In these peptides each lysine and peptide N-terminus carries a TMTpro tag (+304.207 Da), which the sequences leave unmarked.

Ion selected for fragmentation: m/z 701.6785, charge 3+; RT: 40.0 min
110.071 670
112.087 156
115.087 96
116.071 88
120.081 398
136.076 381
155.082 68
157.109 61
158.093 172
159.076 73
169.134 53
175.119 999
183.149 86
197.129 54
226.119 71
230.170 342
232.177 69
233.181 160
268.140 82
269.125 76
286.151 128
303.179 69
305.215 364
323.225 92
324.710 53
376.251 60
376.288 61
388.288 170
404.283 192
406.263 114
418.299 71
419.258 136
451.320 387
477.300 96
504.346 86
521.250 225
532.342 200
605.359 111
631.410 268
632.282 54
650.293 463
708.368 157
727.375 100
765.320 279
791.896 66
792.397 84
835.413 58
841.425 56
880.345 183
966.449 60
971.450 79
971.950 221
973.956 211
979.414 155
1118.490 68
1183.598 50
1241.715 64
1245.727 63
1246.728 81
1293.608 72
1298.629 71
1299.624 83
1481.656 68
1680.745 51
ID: TAQCFLRVDDESMQR
Confidence: 99%
Intensity explained: 47%; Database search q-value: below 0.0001; Protein match: Pre-mRNA-processing-splicing factor 8 (PRPF8, Q6P2Q9); Observed mass: 2102.014 Da; Order taken from the database: F5-R7
Explained peaks: immonium R-NH3 at 112.087, immonium F at 120.081, y1-H2O+ at 157.109, y1-NH3+ at 158.093, y1+ at 175.119, y2-NH3+ at 286.151, y2+ at 303.179, cleaved tag at 305.215, b1+ at 406.263, b2+ at 477.300, y4+ at 521.250, b3+ at 605.359, y5-H2O+ at 632.282, y5+ at 650.293, b4+ at 708.368, b10++ at 727.375, y6+ at 765.320, b11++ at 791.896, b11++ isotope at 792.397, b12++ at 835.413, y7+ at 880.345, y8+ at 979.414, y9-NH3+ at 1118.490, y12-NH3+ at 1481.656, y14-NH3+ at 1680.745

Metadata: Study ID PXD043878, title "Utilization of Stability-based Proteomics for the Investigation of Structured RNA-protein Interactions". Species of origin: Homo sapiens. Protein cleavage by trypsin. Tandem mass spectra were obtained on Orbitrap Exploris 480 by means of HCD fragmentation.